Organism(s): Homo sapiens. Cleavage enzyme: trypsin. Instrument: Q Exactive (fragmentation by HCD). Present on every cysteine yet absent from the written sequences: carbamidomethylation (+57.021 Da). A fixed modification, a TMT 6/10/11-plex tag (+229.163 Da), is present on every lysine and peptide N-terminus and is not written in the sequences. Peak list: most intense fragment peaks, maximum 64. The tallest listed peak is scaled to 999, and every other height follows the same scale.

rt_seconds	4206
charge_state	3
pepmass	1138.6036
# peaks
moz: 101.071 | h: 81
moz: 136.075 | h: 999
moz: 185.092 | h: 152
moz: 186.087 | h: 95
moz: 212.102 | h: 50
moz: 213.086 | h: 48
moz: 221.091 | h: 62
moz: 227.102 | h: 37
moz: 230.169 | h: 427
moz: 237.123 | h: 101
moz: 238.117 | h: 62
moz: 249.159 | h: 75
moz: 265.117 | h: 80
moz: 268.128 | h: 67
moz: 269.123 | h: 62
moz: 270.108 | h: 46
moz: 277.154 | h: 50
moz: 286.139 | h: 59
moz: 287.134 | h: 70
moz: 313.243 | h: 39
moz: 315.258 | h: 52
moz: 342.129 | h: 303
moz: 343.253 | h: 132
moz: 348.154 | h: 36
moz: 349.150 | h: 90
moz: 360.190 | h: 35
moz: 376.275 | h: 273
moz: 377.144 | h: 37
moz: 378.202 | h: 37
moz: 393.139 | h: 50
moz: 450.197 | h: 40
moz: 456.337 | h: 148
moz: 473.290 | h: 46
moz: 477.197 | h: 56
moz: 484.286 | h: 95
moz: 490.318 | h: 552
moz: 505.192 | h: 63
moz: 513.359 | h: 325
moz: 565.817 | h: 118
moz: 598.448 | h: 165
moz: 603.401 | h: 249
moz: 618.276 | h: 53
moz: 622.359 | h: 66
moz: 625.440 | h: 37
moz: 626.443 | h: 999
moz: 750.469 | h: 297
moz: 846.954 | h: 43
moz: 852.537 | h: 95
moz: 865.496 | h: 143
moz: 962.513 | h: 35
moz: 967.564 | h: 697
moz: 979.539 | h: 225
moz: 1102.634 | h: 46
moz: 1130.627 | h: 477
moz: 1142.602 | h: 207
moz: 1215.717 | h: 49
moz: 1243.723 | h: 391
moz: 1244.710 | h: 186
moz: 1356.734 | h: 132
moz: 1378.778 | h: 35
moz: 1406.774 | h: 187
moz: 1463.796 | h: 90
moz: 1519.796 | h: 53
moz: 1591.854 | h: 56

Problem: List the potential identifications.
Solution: LLGLPEDYLYGQTTTYLTYNDFINK
Estimated confidence: 99%

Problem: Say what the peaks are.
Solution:
- y1, 376.275
- y2, 490.318
- y3, 603.401
- y4, 750.469
- y5, 865.496
- y6, 979.539
- y7, 1142.602
- y9, 1356.734
- y10, 1519.796
- b1, 343.253
- b2, 456.337
- b3, 513.359
- b4, 626.443
- b6, 852.537
- b7, 967.564
- b8, 1130.627
- b9, 1243.723
- b10, 1406.774
- b11, 1463.796
- b12, 1591.854
- y2-NH3, 473.290
- y6-NH3, 962.513
- a1, 315.258
- a4, 598.448
- a8, 1102.634
- a9, 1215.717
- a10, 1378.778
- internal GQ, 186.087
- internal YG, 221.091
- internal PE, 227.102
- internal TY-CO, 237.123
- internal YL-CO, 249.159
- internal TY, 265.117
- internal GQT-H2O, 269.123
- internal YL, 277.154
- internal GQT, 287.134
- internal PED, 342.129
- internal YGQ, 349.150
- internal TYL-H2O, 360.190
- internal NDF, 377.144
- internal TYL, 378.202
- internal YND, 393.139
- internal YGQT, 450.197
- internal PEDY, 505.192
- internal PEDYL, 618.276
- Q immonium, 101.071
- Y immonium, 136.075
- tag ion, 230.169

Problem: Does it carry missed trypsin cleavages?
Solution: No, none.